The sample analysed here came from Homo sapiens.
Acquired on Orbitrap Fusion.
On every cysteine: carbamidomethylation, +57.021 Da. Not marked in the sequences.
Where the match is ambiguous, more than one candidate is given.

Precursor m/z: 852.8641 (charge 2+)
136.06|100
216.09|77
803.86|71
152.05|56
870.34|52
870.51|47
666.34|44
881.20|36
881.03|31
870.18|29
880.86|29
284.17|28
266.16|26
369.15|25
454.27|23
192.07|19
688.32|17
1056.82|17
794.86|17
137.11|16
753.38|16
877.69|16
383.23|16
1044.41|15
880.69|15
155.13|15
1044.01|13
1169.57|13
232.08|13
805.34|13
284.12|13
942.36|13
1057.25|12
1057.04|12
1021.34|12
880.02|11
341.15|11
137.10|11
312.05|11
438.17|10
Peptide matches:
#1 SSGHS(+79.97)SSELSPDAVEK(+8.01) - 90%
Modifications: phosphorylation on S5 and a heavy SILAC label on K16; Molecular formula: C59[13C]6H106N17[15N]2O32P; Monoisotopic mass: 1703.7131 Da; Species: Homo sapiens; Observed mass: 1703.714 Da; Stretches of unproven order: S1-H4, S6-L9, P11-D12
Matched peaks:
136.06|100 (?)
216.09|77 (?)
803.86|71 (precursor-H3PO4 2+)
152.05|56 (?)
870.34|52 (?)
870.51|47 (?)
666.34|44 (y6)
881.20|36 (?)
881.03|31 (?)
870.18|29 (?)
880.86|29 (?)
284.17|28 (y2)
266.16|26 (y2-H2O)
369.15|25 (b4)
454.27|23 (y4)
192.07|19 (?)
688.32|17 (y13-H3PO4 2+)
1056.82|17 (?)
794.86|17 (?)
137.11|16 (y1-H2O)
753.38|16 (y7)
877.69|16 (?)
383.23|16 (y3)
1044.41|15 (?)
880.69|15 (?)
155.13|15 (y1)
1044.01|13 (?)
1169.57|13 (y11)
232.08|13 (?)
805.34|13 (?)
284.12|13 (int. PDA)
942.36|13 (?)
1057.25|12 (?)
1057.04|12 (?)
1021.34|12 (b10-H2O)
880.02|11 (?)
341.15|11 (a4)
137.10|11 (?)
312.05|11 (?)
438.17|10 (b5-H3PO4)